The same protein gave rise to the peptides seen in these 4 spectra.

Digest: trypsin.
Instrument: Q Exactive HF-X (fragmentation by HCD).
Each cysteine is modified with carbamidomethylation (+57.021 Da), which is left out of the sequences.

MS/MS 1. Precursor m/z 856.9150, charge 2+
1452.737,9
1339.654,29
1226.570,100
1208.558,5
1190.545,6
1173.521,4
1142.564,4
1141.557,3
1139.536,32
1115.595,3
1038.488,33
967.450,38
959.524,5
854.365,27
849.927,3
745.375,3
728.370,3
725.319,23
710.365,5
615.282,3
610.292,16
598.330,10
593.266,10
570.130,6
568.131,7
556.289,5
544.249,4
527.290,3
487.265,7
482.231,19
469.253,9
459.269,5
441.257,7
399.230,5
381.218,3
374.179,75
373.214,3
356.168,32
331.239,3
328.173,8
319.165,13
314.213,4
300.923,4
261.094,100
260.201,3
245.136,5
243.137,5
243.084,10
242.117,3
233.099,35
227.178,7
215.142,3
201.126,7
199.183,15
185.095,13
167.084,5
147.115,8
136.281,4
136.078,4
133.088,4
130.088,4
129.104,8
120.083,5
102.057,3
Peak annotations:
| m/z | ion |
|---|---|
| 147.115 | y1 +K |
| 319.165 | y3 +GD |
| 482.231 | y4 +Y |
| 610.292 | y5 +Q |
| 725.319 | y6 +D |
| 854.365 | y7 +E |
| 967.450 | y8 +L |
| 1038.488 | y9 +A |
| 1139.536 | y10 +T |
| 1226.570 | y11 +S |
| 1339.654 | y12 +I |
| 1452.737 | y13 +L |
| 261.094 | b2 +EM |
| 374.179 | b3 +L |
| 487.265 | b4 +I |
| 129.104 | y1-18 |
| 130.088 | y1-17 |
| 593.266 | y5-17 |
| 1208.558 | y11-18 |
| 243.084 | b2-18 |
| 356.168 | b3-18 |
| 469.253 | b4-18 |
| 556.289 | b5-18 |
| 728.370 | b7-18 |
| 102.057 | a1 |
| 233.099 | a2 |
| 459.269 | a4 |
| 199.183 | int(LI-28) |
| 201.126 | int(IS) |
| 215.142 | int(LE-28) |
| 227.178 | int(LI) |
| 243.137 | int(LE) |
| 245.136 | int(ML) |
| 314.213 | int(LIS) |
| 373.214 | int(ISTA) |
| 136.078 | immonium Y |
Putative IDs:
1. EMLISTALEDQYGDK (prob. 0.99)

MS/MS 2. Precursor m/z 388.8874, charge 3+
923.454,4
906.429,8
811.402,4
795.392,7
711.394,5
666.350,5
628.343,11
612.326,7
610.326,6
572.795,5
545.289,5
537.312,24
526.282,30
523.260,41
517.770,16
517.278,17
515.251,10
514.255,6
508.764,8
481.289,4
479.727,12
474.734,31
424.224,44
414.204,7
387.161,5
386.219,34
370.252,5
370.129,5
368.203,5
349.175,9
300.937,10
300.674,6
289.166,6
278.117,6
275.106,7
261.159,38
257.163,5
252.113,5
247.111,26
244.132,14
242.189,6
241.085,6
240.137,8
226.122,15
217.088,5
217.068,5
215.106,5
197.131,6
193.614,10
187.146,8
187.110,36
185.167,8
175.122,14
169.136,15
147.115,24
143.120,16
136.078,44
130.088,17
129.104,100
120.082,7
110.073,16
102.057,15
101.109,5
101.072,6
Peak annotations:
| m/z | ion |
|---|---|
| 147.115 | y1 +K |
| 261.159 | y2 +N |
| 424.224 | y3 +Y |
| 537.312 | y4 +L |
| 666.350 | y5 +E |
| 795.392 | y6 +E |
| 923.454 | y7 +Q |
| 526.282 | y8(2+) +K |
| 242.189 | b2 +IK |
| 370.252 | b3 +Q |
| 628.343 | b5 +EE |
| 129.104 | y1-18 |
| 130.088 | y1-17 |
| 244.132 | y2-17 |
| 906.429 | y7-17 |
| 517.278 | y8-18(2+) |
| 517.770 | y8-17(2+) |
| 481.289 | b4-18 |
| 610.326 | b5-18 |
| 515.251 | int(KQEE) |
| 101.072 | immonium Q |
| 101.109 | immonium K |
| 102.057 | immonium E |
| 136.078 | immonium Y |
Putative IDs:
1. IKQEELYNK (prob. 0.99)

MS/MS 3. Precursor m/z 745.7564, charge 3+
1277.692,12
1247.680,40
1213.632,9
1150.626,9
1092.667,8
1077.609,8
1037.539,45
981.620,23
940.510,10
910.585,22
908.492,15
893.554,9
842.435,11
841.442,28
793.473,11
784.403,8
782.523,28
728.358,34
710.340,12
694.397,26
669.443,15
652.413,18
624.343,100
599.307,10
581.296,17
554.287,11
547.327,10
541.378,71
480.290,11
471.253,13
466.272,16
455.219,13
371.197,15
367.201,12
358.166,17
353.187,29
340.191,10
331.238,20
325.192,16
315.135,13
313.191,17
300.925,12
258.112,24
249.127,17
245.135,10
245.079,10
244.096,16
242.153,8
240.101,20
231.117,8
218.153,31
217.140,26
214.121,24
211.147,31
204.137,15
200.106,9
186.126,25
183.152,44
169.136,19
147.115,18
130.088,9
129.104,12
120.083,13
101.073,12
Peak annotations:
| m/z | ion |
|---|---|
| 147.115 | y1 +K |
| 218.153 | y2 +A |
| 331.238 | y3 +L |
| 541.378 | y5 +PI |
| 669.443 | y6 +Q |
| 782.523 | y7 +L |
| 910.585 | y8 +Q |
| 981.620 | y9 +A |
| 258.112 | b2 +EQ |
| 371.197 | b3 +I |
| 599.307 | b5 +ID |
| 728.358 | b6 +E |
| 841.442 | b7 +I |
| 940.510 | b8 +V |
| 129.104 | y1-18 |
| 130.088 | y1-17 |
| 652.413 | y6-17 |
| 893.554 | y8-17 |
| 240.101 | b2-18 |
| 353.187 | b3-18 |
| 466.272 | b4-18 |
| 581.296 | b5-18 |
| 710.340 | b6-18 |
| 313.191 | int(AQL) |
| 315.135 | int(ADQ) |
| 358.166 | int(IDE) |
| 471.253 | int(IIDE) |
| 101.073 | immonium Q |
Putative IDs:
1. EQIIDEIVADQAQLQPILAK (prob. 0.99)

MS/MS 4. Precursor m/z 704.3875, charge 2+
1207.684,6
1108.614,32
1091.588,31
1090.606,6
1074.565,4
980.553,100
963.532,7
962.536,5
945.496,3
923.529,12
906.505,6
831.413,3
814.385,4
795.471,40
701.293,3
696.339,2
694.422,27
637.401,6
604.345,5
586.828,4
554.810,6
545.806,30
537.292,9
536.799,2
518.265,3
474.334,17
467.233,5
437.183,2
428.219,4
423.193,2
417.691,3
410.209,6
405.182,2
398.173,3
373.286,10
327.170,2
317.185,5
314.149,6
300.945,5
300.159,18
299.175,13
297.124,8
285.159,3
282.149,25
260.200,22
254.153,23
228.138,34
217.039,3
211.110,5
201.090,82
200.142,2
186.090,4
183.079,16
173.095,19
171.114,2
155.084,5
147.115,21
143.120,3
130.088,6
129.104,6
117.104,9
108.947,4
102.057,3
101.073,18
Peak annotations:
| m/z | ion |
|---|---|
| 147.115 | y1 +K |
| 260.200 | y2 +L |
| 373.286 | y3 +I |
| 474.334 | y4 +T |
| 637.401 | y5 +Y |
| 694.422 | y6 +G |
| 795.471 | y7 +T |
| 923.529 | y8 +Q |
| 980.553 | y9 +G |
| 1108.614 | y10 +Q |
| 554.810 | y10(2+) |
| 1207.684 | y11 +V |
| 604.345 | y11(2+) |
| 201.090 | b2 +EA |
| 300.159 | b3 +V |
| 428.219 | b4 +Q |
| 129.104 | y1-18 |
| 130.088 | y1-17 |
| 906.505 | y8-17 |
| 962.536 | y9-18 |
| 963.532 | y9-17 |
| 1090.606 | y10-18 |
| 1091.588 | y10-17 |
| 545.806 | y10-18(2+) |
| 183.079 | b2-18 |
| 282.149 | b3-18 |
| 410.209 | b4-18 |
| 467.233 | b5-18 |
| 696.339 | b7-18 |
| 102.057 | a1 |
| 173.095 | a2 |
| 143.120 | int(AV-28) |
| 171.114 | int(AV) |
| 186.090 | int(QG) |
| 200.142 | int(VQ-28) |
| 228.138 | int(VQ) |
| 285.159 | int(VQG) |
| 299.175 | int(AVQ) |
| 314.149 | int(QGQ) |
| 423.193 | int(TGYT) |
| 101.073 | immonium Q |
Putative IDs:
1. EAVQGQTGYTILK (prob. 0.99)

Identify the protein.
Foldase protein PrsA (prsA, A0A2R7ZZ56, Carnobacterium divergens).

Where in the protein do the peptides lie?
IKQEELYNK (34-42), EMLISTALEDQYGDK (54-68), EAVQGQTGYTILK (213-225), EQIIDEIVADQAQLQPILAK (244-263).

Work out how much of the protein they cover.
Coverage: 57 of 295 residues, 19%.